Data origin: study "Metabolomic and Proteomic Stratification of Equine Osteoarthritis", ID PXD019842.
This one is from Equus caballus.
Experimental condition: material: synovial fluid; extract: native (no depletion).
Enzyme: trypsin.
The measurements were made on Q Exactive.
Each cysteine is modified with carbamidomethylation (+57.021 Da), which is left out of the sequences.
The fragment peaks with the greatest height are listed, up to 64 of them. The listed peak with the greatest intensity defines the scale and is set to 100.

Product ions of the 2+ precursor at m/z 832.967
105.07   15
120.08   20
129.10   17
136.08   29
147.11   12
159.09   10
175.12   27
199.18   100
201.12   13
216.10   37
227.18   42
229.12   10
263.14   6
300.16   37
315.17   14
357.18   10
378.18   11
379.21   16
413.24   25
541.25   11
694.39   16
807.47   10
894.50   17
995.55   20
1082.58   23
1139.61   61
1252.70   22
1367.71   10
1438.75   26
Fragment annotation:
| m/z | ion |
|---|---|
| 175.12 | y1 |
| 379.21 | y3 |
| 694.39 | y6 |
| 807.47 | y7 |
| 894.50 | y8 |
| 995.55 | y9 |
| 1082.58 | y10 |
| 1139.61 | y11 |
| 1252.70 | y12 |
| 1367.71 | y13 |
| 1438.75 | y14 |
| 227.18 | b2 |
| 413.24 | b4 |
| 199.18 | a2 |
| 201.12 | int. SI |
| 229.12 | int. DL |
| 300.16 | int. IAD |
| 357.18 | int. ADLG |
| 120.08 | imm. F |
Top hit: LIADLGSTSITTLGFR (99%)
Modified residues: none
Calculated mass: 1663.9145 Da
Explained intensity: 76%
Backbone bonds with an ion: 11 of 15
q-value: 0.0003
Measured neutral mass: 1663.919 Da
Order taken from the database: T11-L13, G14-F15